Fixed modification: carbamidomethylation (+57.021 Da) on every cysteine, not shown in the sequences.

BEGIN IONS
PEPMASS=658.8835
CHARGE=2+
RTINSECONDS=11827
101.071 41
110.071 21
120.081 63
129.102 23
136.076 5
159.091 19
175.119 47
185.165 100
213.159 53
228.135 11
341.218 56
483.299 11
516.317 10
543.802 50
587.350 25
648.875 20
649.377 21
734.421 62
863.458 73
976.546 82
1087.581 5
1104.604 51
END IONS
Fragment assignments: 175.119 y1 | 516.317 y4 | 587.350 y5 | 734.421 y6 | 863.458 y7 | 976.546 y8 | 1104.604 y9 | 213.159 b2 | 341.218 b3 | 1087.581 y9-NH3 | 543.802 y9-H2O^2+ | 185.165 a2 | 228.135 int VQ | 101.071 imm Q | 120.081 imm F
Assignment: IVQLEFAELVR
Confidence in the match: firm
Also possible: -
Mods: none
Bonds covered: 7 of 10
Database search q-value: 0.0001
Organism: Pseudomonas putida
Precursor neutral mass: 1315.752 Da
Order not shown by the fragments: I1-V2, E8-V10

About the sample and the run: Sample organism: Pseudomonas putida KT2440. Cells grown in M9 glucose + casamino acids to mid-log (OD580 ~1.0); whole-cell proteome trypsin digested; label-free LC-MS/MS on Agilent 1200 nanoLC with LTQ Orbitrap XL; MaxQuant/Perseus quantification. Recorded for this sample: strain: PaW85 (KT2440 isogenic); material: whole cells; genotype: truA deletion; medium: M9 glucose + casamino acids; time: mid-log phase. Proteins were proteolysed with trypsin. Note that the instrument was LTQ Orbitrap XL.